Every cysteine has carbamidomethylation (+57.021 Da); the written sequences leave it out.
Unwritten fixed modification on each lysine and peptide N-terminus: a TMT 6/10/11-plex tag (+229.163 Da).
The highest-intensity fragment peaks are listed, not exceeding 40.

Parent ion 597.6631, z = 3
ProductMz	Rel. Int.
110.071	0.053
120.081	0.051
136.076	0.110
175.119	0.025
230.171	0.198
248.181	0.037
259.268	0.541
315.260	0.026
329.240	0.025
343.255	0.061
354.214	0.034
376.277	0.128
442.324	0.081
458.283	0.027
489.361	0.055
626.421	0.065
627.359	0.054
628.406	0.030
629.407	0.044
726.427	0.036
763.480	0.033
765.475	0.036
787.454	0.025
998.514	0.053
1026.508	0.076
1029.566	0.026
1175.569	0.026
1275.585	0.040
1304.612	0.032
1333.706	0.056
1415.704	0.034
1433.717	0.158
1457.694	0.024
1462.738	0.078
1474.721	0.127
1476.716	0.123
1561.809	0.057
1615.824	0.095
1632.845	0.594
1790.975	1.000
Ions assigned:
ion	m/z
parent	1790.98
cleaved tag	230.17
y1	376.28
y10	1462.74
b7	1026.51
y9	1333.71
a7	998.51
imm(F)	120.08
y4	765.48
b10	1415.70
b2	458.28
b1	329.24
Potential peptides:
- VEQAFAEIFEK and a sodium ion in place of a proton (+21.982 Da), position not fixed by the fragments (confidence 25%)
Precursor neutral mass: 1789.967 Da

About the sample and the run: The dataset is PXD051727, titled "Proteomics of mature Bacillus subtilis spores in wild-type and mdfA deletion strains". Source organism: Bacillus subtilis PY79. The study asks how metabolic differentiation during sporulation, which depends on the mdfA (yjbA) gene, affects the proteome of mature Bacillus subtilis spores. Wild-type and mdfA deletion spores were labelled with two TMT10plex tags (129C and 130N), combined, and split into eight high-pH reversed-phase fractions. Conditions of this sample: strain: PY79; material: mature spores; extract: high pH reversed-phase peptide fraction; fraction: 5. enzyme=trypsin. The mass spectrometer used for acquisition was Orbitrap Fusion.